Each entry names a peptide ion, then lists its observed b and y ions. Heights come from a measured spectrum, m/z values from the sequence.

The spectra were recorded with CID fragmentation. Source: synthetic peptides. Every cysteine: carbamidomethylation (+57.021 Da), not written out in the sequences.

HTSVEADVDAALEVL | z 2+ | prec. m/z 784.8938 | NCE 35
<pre>
(1338.617 8) "b13";
(1209.575 8) "b12";
(1096.491 10) "b11";
(1025.453 3) "b10";
(839.389 5) "b8";
(740.321 2) "b7";
(730.398 3) "y7";
(719.346 100) "b14^2";
(669.812 64) "b13^2";
(625.294 2) "b6";
(615.371 3) "y6";
(605.291 13) "b12^2";
(554.257 2) "b5";
(548.749 3) "b11^2";
(513.230 3) "b10^2";
(473.297 3) "y4";
(326.146 71) "b3";
(231.170 2) "y2"
</pre>

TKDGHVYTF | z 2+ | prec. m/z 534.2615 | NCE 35
<pre>
(902.437 20) "b8";
(838.373 43) "y7";
(801.389 56) "b7";
(723.346 6) "y6";
(666.325 3) "y5";
(638.326 57) "b6";
(539.257 3) "b5";
(483.738 5) "y8^2";
(451.722 100) "b8^2";
(430.197 22) "y3";
(419.690 2) "y7^2";
(402.198 4) "b4";
(401.198 11) "b7^2";
(345.177 5) "b3";
(267.134 38) "y2";
(230.150 12) "b2";
(166.086 10) "y1"
</pre>

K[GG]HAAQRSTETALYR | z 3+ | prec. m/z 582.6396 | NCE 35
<pre>
(940.473 2) "y8";
(853.441 2) "y7";
(786.400 3) "b13^2";
(752.394 23) "y6";
(704.868 6) "b12^2";
(683.857 100) "y12^2";
(650.337 1) "b5";
(648.339 37) "y11^2";
(623.351 7) "y5";
(612.820 7) "y10^2";
(562.284 4) "b9^2";
(548.791 4) "y9^2";
(522.303 4) "y4";
(497.762 2) "b8^2";
(451.266 6) "y3";
(403.723 2) "b6^2";
(380.204 14) "b2";
(338.182 1) "y2"
</pre>

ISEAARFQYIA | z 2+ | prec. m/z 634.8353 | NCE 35
<pre>
(1068.547 4) "y9";
(1066.532 19) "b9";
(939.505 5) "y8";
(903.468 16) "b8";
(868.468 4) "y7";
(797.430 3) "y6";
(775.410 5) "b7";
(628.341 6) "b6";
(590.311 100) "b10^2";
(578.293 10) "y10^2";
(534.777 22) "y9^2";
(533.769 53) "b9^2";
(494.261 2) "y4";
(472.240 1) "b5";
(401.203 3) "b4";
(388.208 3) "b7^2";
(366.202 7) "y3";
(203.139 6) "y2"
</pre>

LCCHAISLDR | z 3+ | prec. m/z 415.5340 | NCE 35
<pre>
(755.333 2) "b6";
(674.383 6) "y6";
(642.249 14) "b5";
(603.346 20) "y5";
(571.212 15) "b4";
(566.255 100) "y9^2";
(535.742 8) "b9^2";
(490.262 64) "y4";
(486.240 79) "y8^2";
(478.228 3) "b8^2";
(434.153 1) "b3";
(406.225 22) "y7^2";
(403.230 13) "y3";
(378.170 22) "b6^2";
(337.695 4) "y6^2";
(321.628 26) "b5^2";
(302.177 3) "y5^2";
(290.146 4) "y2";
(286.109 13) "b4^2";
(274.122 15) "b2";
(245.635 5) "y4^2";
(175.119 6) "y1"
</pre>

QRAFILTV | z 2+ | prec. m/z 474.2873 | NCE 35
<pre>
(830.488 10) "b7";
(729.441 52) "b6";
(663.408 1) "y6";
(616.357 23) "b5";
(503.272 4) "b4";
(445.302 7) "y4";
(415.748 100) "b7^2";
(365.224 5) "b6^2";
(356.204 2) "b3";
(332.218 16) "y3";
(285.167 2) "b2";
(219.134 49) "y2"
</pre>

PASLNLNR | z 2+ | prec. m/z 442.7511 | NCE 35
<pre>
(787.442 26) "y7";
(716.405 100) "y6";
(710.383 1) "b7";
(629.373 17) "y5";
(596.340 2) "b6";
(516.289 40) "y4";
(483.256 3) "b5";
(402.246 15) "y3";
(394.225 1) "y7^2";
(369.213 6) "b4";
(289.162 12) "y2";
(256.129 13) "b3";
(175.119 4) "y1";
(169.097 26) "b2"
</pre>

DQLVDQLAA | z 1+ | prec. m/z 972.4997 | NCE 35
<pre>
(883.452 100) "b8";
(812.415 77) "b7";
(729.414 3) "y7";
(699.331 7) "b6";
(616.330 1) "y6";
(571.272 2) "b5";
(517.262 2) "y5";
(456.245 3) "b4";
(357.177 2) "b3"
</pre>